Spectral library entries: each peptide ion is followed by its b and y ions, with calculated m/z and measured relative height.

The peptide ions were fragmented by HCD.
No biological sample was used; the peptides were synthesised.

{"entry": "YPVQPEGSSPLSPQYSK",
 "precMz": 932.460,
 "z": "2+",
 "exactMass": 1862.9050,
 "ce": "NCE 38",
 "data": [[147.113, 160, "y1"], [234.145, 220, "y2"], [261.123, 639, "b2"], [360.192, 280, "b3"], [397.208, 460, "y3"], [460.248, 70, "y8²⁺"], [488.250, 340, "b4"], [525.267, 70, "y4"], [622.320, 999, "y5"], [640.312, 60, "y12²⁺"], [709.352, 350, "y6"], [822.436, 20, "y7"], [919.488, 390, "y8"], [945.431, 60, "b9"], [1006.520, 110, "y9"], [1093.552, 20, "y10"], [1150.574, 140, "y11"], [1155.568, 20, "b11"], [1242.600, 40, "b12"], [1279.616, 40, "y12"], [1376.669, 360, "y13"]]}

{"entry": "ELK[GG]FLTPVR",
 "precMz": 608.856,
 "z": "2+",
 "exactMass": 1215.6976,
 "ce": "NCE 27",
 "data": [[175.119, 90, "y1"], [243.134, 50, "b2"], [371.240, 739, "y3"], [472.288, 629, "y4"], [485.272, 380, "b3"], [487.793, 609, "y7²⁺"], [544.335, 80, "y8²⁺"], [585.372, 470, "y5"], [632.340, 90, "b4"], [732.440, 999, "y6"], [745.424, 160, "b5"], [846.472, 80, "b6"], [974.578, 220, "y7"], [1042.593, 10, "b8"]]}

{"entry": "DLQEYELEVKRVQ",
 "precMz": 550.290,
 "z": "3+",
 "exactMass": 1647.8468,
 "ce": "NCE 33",
 "data": [[147.076, 317, "y1"], [229.118, 366, "b2"], [246.145, 73, "y2"], [315.208, 97, "y5²⁺"], [357.177, 73, "b3"], [379.730, 49, "y6²⁺"], [402.246, 171, "y3"], [436.272, 317, "y7²⁺"], [500.793, 244, "y8²⁺"], [530.341, 219, "y4"], [582.325, 536, "y9²⁺"], [629.409, 268, "y5"], [646.846, 536, "y10²⁺"], [702.362, 999, "b11²⁺"], [710.875, 414, "y11²⁺"], [758.452, 292, "y6"], [871.536, 195, "y7"], [1000.579, 97, "y8"], [1163.642, 73, "y9"]]}

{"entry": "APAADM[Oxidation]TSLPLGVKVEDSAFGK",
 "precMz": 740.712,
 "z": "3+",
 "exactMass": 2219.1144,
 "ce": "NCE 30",
 "data": [[147.113, 203, "y1"], [169.097, 762, "b2"], [204.134, 491, "y2"], [240.134, 694, "b3"], [311.171, 237, "b4"], [351.203, 322, "y3"], [426.198, 186, "b5"], [490.756, 271, "y9²⁺"], [509.272, 356, "y5"], [540.290, 102, "y10²⁺"], [568.801, 186, "y11²⁺"], [624.299, 169, "y6"], [673.869, 999, "y13²⁺"], [730.411, 136, "y14²⁺"], [734.397, 51, "b15²⁺"], [753.341, 322, "y7"], [761.313, 119, "b8"], [773.927, 220, "y15²⁺"], [824.451, 440, "y16²⁺"], [852.410, 694, "y8"], [874.398, 390, "b9"], [897.969, 406, "y17²⁺"], [935.467, 51, "b19²⁺"], [955.482, 508, "y18²⁺"], [980.505, 440, "y9"], [991.001, 576, "y19²⁺"], [1026.520, 643, "y20²⁺"], [1079.573, 51, "y10"], [1136.595, 339, "y11"], [1141.556, 119, "b12"], [1240.624, 68, "b13"], [1249.679, 51, "y12"], [1346.731, 728, "y13"]]}

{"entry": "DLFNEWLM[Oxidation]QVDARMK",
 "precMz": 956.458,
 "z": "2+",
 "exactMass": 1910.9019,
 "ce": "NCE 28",
 "data": [[229.118, 400, "b2"], [376.187, 400, "b3"], [434.254, 200, "y3"], [490.230, 200, "b4"], [505.292, 999, "y4"], [619.272, 599, "b5"], [620.318, 799, "y5"], [647.326, 400, "y10²⁺"], [719.387, 200, "y6"], [768.869, 599, "y12²⁺"], [805.352, 599, "b6"], [842.403, 599, "y13²⁺"], [847.445, 400, "y7"], [898.945, 400, "y14²⁺"], [918.436, 400, "b7"], [994.481, 999, "y8"], [1107.565, 799, "y9"], [1293.644, 999, "y10"], [1407.625, 200, "b11"], [1422.687, 200, "y11"], [1536.730, 200, "y12"]]}

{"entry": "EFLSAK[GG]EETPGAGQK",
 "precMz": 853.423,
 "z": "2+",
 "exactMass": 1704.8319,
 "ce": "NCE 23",
 "data": [[147.113, 70, "y1"], [277.118, 300, "b2"], [332.193, 180, "y3"], [390.202, 140, "b3"], [403.230, 40, "y4"], [460.251, 30, "y5"], [477.234, 70, "b4"], [548.271, 70, "b5"], [557.304, 999, "y6"], [579.791, 100, "y10²⁺"], [615.310, 130, "y11²⁺"], [658.352, 370, "y7"], [658.826, 699, "y12²⁺"], [715.368, 679, "y13²⁺"], [780.370, 30, "b14²⁺"], [787.394, 360, "y8"], [788.902, 80, "y14²⁺"], [790.409, 240, "b6"], [916.437, 729, "y9"], [919.452, 160, "b7"], [1048.495, 160, "b8"], [1149.542, 430, "b9"], [1158.575, 549, "y10"], [1229.612, 360, "y11"], [1316.644, 430, "y12"], [1374.654, 100, "b12"], [1429.728, 50, "y13"], [1559.734, 40, "b14"]]}

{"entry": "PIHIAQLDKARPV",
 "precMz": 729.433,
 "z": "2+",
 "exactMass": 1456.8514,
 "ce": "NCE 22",
 "data": [[215.139, 60, "y2"], [348.203, 250, "b3"], [442.277, 140, "y4"], [461.287, 180, "b4"], [532.324, 100, "b5"], [570.372, 220, "y5"], [622.367, 809, "b11²⁺"], [624.365, 999, "y11²⁺"], [680.907, 100, "y12²⁺"], [798.483, 120, "y7"], [888.494, 200, "b8"], [926.542, 160, "y8"], [997.579, 380, "y9"], [1016.589, 120, "b9"], [1087.626, 90, "b10"], [1110.663, 150, "y10"], [1243.727, 80, "b11"]]}

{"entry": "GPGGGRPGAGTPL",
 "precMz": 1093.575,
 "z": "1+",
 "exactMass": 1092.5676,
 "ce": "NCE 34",
 "data": [[155.081, 45, "b2"], [212.103, 34, "b3"], [229.155, 112, "y2"], [269.124, 67, "b4"], [326.146, 67, "b5"], [482.247, 999, "b6"], [612.335, 561, "y7"], [636.321, 45, "b8"], [707.358, 67, "b9"], [764.380, 79, "b10"], [768.436, 34, "y8"], [825.458, 34, "y9"], [865.427, 146, "b11"], [882.479, 56, "y10"], [939.501, 168, "y11"], [962.480, 90, "b12"], [1036.553, 34, "y12"]]}